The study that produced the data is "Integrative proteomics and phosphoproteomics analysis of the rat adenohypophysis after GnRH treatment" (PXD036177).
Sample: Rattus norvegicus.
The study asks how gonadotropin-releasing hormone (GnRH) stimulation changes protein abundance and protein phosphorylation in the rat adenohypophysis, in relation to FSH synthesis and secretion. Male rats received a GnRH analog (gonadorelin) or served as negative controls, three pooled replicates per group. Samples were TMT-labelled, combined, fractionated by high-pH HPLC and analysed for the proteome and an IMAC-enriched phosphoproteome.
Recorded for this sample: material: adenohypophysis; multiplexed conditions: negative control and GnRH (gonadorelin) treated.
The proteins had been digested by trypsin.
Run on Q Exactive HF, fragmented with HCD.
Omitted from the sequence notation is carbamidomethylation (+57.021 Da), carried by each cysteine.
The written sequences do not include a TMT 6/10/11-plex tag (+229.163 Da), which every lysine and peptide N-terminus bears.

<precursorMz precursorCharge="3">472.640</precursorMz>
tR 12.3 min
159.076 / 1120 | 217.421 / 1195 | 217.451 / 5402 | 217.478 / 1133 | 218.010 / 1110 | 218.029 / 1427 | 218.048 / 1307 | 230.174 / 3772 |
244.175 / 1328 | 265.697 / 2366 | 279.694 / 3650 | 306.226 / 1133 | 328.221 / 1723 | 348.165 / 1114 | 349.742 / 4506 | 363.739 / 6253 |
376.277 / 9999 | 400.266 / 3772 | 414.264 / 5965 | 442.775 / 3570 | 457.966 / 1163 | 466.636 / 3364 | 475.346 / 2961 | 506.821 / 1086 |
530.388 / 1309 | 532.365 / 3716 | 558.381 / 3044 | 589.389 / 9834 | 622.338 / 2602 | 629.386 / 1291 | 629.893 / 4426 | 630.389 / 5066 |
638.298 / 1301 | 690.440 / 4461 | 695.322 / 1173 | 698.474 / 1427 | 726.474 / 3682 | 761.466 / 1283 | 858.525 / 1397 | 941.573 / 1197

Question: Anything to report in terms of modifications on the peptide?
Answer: Nope.

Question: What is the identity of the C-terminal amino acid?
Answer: The residue is lysine (K).

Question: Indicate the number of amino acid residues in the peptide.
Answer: It has 11 residues.

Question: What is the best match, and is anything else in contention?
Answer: AAVALAGTGVK (prob. 95%)

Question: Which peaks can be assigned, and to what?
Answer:
376.277  y1
466.636  precursor-H2O(3+)
475.346  y2
532.365  y3
690.440  y5
698.474  a6
726.474  b6
761.466  y6
941.573  b9